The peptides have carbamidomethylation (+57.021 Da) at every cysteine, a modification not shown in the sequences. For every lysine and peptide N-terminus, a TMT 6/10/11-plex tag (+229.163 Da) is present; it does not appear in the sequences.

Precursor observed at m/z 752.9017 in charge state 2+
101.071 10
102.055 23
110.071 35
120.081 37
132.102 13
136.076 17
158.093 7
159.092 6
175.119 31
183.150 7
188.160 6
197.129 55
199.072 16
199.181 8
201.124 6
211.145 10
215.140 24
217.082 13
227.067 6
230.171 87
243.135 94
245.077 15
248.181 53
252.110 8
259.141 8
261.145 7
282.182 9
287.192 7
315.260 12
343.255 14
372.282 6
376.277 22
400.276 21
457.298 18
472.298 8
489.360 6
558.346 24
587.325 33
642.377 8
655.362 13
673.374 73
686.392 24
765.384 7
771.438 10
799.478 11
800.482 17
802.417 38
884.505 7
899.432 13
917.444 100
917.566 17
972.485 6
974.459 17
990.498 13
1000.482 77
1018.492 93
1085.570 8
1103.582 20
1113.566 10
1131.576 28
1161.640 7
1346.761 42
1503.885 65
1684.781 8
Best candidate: GLGTDEDTLIEI [near certain]
Cleavages seen: 11 of 11
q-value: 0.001
Source protein: Annexin A1 (ANXA1, P04083)
Order not fixed by the main ion series: none
Interpreted peaks: 102.055 = imm. E | 132.102 = y1+ | 197.129 = int(TL-H2O) | 199.072 = int(TD-H2O) | 215.140 = int(TL) | 217.082 = int(TD) | 227.067 = int(DE-H2O) | 230.171 = tag ion | 243.135 = y2-H2O+ | 245.077 = int(DE) | 261.145 = y2+ | 287.192 = b1+ | 372.282 = a2+ | 400.276 = b2+ | 457.298 = b3+ | 558.346 = b4+ | 655.362 = b5-H2O+ | 673.374 = b5+ | 802.417 = b6+ | 899.432 = b7-H2O+ | 917.444 = b7+ | 990.498 = a8+ | 1000.482 = b8-H2O+ | 1018.492 = b8+ | 1103.582 = a9+ | 1113.566 = b9-H2O+ | 1131.576 = b9+

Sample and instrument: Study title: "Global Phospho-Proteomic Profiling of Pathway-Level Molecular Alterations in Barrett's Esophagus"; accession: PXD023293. The biological source of the sample is Homo sapiens. Experimental condition: material: esophageal biopsy; multiplexed: Barrett's esophagus, paired adjacent normal and non-Barrett's control biopsies. The digestion used trypsin. What were the spectra measured on? Q Exactive HF-X. Multiply charged fragments may be listed at their singly charged m/z, since the data were charge-deconvoluted.